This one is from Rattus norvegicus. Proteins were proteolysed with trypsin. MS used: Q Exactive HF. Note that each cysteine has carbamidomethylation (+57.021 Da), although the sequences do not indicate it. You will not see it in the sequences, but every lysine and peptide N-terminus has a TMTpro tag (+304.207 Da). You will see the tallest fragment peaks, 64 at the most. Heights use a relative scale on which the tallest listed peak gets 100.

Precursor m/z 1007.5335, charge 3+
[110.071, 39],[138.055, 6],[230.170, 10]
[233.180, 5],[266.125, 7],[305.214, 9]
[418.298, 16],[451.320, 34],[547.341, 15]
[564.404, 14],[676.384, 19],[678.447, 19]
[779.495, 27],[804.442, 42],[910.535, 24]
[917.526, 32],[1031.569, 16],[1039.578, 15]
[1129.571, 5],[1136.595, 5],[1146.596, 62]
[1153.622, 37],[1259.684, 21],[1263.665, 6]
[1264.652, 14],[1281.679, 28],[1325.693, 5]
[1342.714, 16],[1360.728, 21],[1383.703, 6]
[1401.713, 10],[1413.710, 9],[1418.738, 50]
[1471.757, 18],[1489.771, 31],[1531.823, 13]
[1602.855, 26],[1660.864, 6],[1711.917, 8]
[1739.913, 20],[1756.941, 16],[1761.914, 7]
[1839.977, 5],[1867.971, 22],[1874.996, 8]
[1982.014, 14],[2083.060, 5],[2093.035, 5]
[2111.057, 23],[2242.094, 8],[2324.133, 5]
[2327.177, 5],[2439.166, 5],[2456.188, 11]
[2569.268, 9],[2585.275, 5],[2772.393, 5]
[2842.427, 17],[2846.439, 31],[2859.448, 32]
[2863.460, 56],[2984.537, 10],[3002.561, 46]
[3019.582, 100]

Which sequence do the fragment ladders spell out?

The neutral mass calculated from the precursor m/z 1007.5335 and charge 3+ is 3019.579 Da.

y series, C-terminal end first, starting from the mass of water plus a proton (19.018):
y1 451.320: +432.302 = K(+304.21)
y2 564.404: +113.084 = L/I
y3 678.447: +114.043 = N
y4 779.495: +101.048 = T
y5 910.535: +131.040 = M
y6 1039.578: +129.043 = E
y7 1153.622: +114.044 = N
y8 1281.679: +128.057 = Q
y9 1418.738: +137.059 = H
y10 1531.823: +113.085 = L/I
y11 1660.864: +129.041 = E
y12 1761.914: +101.050 = T
y13 1874.996: +113.082 = L/I
Delta (MH+ - last y): 1145.59 = a stretch of undetermined residues

b ladder, read from the N-terminal end, beginning with a proton (1.007):
b1 418.298: +417.291 = L/I with the terminal +304.21
b2 547.341: +129.043 = E
b3 676.384: +129.043 = E
b4 804.442: +128.058 = Q
b5 917.526: +113.084 = L/I
b6 1031.569: +114.043 = N
b7 1146.596: +115.027 = D
b8 1259.684: +113.088 = L/I
b9 1360.728: +101.044 = T
b10 1489.771: +129.043 = E
b11 1602.855: +113.084 = L/I
b12 1739.913: +137.058 = H
b13 1867.971: +128.058 = Q
b14 1982.014: +114.043 = N
b15 2111.057: +129.043 = E
b16 2242.094: +131.037 = M

Matched peptide: LEEQLNDLTELHQNEMTNLK. Calculated mass: 3019.578 Da. These steps cannot tell L from I.

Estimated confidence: 99%
Assigned peaks: 110.071 [imm(H)] | 266.125 [int(HQ)] | 305.214 [intact tag] | 418.298 [b1] | 451.320 [y1] | 547.341 [b2] | 564.404 [y2] | 676.384 [b3] | 678.447 [y3] | 779.495 [y4] | 804.442 [b4] | 910.535 [y5] | 917.526 [b5] | 1031.569 [b6] | 1039.578 [y6] | 1129.571 [b7-NH3] | 1136.595 [y7-NH3] | 1146.596 [b7] | 1153.622 [y7] | 1259.684 [b8] | 1263.665 [y8-H2O] | 1264.652 [y8-NH3] | 1281.679 [y8] | 1342.714 [b9-H2O] | 1360.728 [b9] | 1401.713 [y9-NH3] | 1418.738 [y9] | 1471.757 [b10-H2O] | 1489.771 [b10] | 1531.823 [y10] | 1602.855 [b11] | 1660.864 [y11] | 1711.917 [a12] | 1739.913 [b12] | 1761.914 [y12] | 1839.977 [a13] | 1867.971 [b13] | 1874.996 [y13] | 1982.014 [b14] | 2083.060 [a15] | 2093.035 [b15-H2O] | 2111.057 [b15] | 2242.094 [b16] | 2439.166 [b18-H2O] | 2585.275 [y19-H2O]